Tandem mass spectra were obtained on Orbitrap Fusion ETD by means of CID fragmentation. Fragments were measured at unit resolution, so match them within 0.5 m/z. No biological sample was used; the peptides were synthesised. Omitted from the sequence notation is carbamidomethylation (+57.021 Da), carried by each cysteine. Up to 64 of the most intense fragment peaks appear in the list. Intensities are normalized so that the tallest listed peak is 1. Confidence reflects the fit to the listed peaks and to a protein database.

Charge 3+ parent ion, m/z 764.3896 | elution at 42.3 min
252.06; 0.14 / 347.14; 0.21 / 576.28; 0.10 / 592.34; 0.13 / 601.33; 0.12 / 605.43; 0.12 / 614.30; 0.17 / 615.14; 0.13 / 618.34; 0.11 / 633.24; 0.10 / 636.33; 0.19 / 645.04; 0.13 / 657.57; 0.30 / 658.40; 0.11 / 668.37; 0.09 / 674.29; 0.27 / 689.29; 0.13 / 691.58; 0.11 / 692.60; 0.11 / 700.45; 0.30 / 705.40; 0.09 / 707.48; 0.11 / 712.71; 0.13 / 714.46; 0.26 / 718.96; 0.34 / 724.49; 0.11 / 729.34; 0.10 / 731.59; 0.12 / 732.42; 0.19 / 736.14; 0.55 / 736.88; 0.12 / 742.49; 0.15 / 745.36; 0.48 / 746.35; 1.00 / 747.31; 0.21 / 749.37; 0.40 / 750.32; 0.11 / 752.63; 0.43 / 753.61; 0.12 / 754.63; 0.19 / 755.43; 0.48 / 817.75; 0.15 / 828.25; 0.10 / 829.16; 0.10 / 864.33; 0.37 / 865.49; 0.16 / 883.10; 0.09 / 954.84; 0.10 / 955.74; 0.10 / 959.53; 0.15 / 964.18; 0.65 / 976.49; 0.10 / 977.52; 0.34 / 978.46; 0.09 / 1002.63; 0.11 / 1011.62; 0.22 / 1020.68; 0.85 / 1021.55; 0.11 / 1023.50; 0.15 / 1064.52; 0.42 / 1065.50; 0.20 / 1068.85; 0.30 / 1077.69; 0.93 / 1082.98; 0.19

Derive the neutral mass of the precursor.
Neutral mass = 3 × (m/z − 1.00728) = 2290.147 Da.

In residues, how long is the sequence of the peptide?
A total of 19 residues.

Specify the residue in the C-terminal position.
Arginine, i.e. R.

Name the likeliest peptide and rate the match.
{"HNIYEKAFSHSLDLNSIFR": 0.99}

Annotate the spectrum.
252.06 [b2+] | 347.14 [b3-H2O+] | 601.33 [y10++] | 605.43 [b10-H2O++] | 614.30 [b10++] | 618.34 [y5-H2O+] | 636.33 [y5+] | 645.04 [y11++] | 657.57 [b17+++ or b11++] | 705.40 [b12-H2O++] | 714.46 [b12++] | 732.42 [y6-NH3+] | 749.37 [y6+] | 750.32 [y6+ isotope] | 864.33 [y7+] | 865.49 [y7+ isotope] | 959.53 [y8-H2O+] | 964.18 [y16++] | 976.49 [b17-H2O++] | 977.52 [y8+] | 978.46 [y8+ isotope] | 1020.68 [y17++] | 1064.52 [y9+] | 1065.50 [y9+ isotope] | 1077.69 [y18++]

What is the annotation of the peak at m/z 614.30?
The peak at m/z 614.30 is the ion b10++, which here means the first 10 residues (HNIYEKAFSH), charge 2+.

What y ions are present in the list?
y5, y6, y7, y8, y9, y10, y11, y16, y17 and y18.